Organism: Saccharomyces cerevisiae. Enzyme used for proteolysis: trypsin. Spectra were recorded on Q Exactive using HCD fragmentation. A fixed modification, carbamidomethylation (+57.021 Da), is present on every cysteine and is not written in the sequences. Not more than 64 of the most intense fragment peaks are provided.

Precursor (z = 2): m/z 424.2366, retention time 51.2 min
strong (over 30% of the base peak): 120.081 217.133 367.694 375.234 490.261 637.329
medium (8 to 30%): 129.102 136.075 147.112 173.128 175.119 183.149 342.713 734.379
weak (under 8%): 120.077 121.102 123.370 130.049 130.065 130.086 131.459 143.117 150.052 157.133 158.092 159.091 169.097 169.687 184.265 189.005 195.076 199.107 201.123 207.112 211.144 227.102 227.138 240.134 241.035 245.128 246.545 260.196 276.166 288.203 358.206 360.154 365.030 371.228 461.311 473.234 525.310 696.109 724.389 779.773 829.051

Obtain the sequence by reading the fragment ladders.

Precursor (2+) at m/z 424.2366: neutral mass 846.459 Da.

y series, read from the C-terminus, beginning at water plus a proton (19.018):
y1 175.119: +156.101 = R
y2 276.166: +101.047 = T
y3 375.234: +99.068 = V
y4 490.261: +115.027 = D
y5 637.329: +147.068 = F
y6 734.379: +97.050 = P
Step from the final y ion to the whole peptide (MH+): 113.09 = L/I

b series from the N-terminal end, starting value H+ (1.007):
b2 211.144: +210.137 = a gap (could be L/I + P, in either order)
b4 473.234: +262.090 = a gap (could be D + F, or M + M, in either order)
From the last b ion to the whole peptide (MH+, less water): 356.22 = unidentified residues

Calculated mass 846.460 Da; matched peptide LPFDVTR. The masses do not tell L from I, so that choice is not read from the ladders.

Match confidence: confident, 99%
Peak annotations: 637.329 -> y5, 490.261 -> y4, 367.694 -> y6++, 217.133 -> int(PF-CO), 120.081 -> immonium F, 375.234 -> y3, 734.379 -> y6, 175.119 -> y1, 183.149 -> a2, 173.128 -> int(VT-CO), 245.128 -> int(PF), 211.144 -> b2, 201.123 -> int(VT), 473.234 -> b4, 360.154 -> int(PFD), 276.166 -> y2, 158.092 -> y1-NH3